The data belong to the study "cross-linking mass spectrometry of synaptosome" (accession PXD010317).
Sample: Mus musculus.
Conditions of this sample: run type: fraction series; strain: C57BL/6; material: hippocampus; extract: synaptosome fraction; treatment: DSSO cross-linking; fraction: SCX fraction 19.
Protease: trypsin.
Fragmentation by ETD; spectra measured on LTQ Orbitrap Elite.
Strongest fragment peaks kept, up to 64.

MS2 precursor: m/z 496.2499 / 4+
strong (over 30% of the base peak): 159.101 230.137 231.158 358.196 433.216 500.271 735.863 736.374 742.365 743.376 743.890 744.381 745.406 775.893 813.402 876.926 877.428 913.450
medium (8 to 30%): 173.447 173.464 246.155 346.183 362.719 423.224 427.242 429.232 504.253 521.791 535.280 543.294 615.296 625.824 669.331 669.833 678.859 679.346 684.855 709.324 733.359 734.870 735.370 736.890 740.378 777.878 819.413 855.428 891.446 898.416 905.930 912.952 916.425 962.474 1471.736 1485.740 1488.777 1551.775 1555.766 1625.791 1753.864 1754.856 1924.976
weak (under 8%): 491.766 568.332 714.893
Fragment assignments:
* 159.101 = z1
* 230.137 = z2
* 231.158 = c2
* 246.155 = y2
* 346.183 = c3
* 358.196 = z3
* 429.232 = z4
* 433.216 = c4
* 500.271 = z5
* 504.253 = c5
* 543.294 = c11^2
* 615.296 = z6
* 625.824 = z12^2
* 669.331 = z13^2
* 669.833 = z13^2 iso1
* 684.855 = c14^2
* 733.359 = c8
* 740.378 = z15^2
* 742.365 = c15^2
* 775.893 = z16^2
* 777.878 = c16^2
* 813.402 = c17^2
* 819.413 = z17^2
* 876.926 = z18^2
* 877.428 = c18^2
* 898.416 = z9
* 912.952 = c19^2
* 913.450 = c19^2 iso1
* 1625.791 = c17
* 1753.864 = c18
* 1754.856 = c18 iso1
Hits:
#1 RGDSAAASRVPGPEDAAQAR	very strong
Calculated monoisotopic mass: 1980.9726 Da; Precursor mass error: -1.0 ppm; Explained intensity: 61%; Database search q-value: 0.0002; Source protein: Egl nine homolog 1 (Egln1, Q91YE3); Protein's organism: Mus musculus; Residues whose order the peaks leave open: R1-G2, R9-P11, G12-E14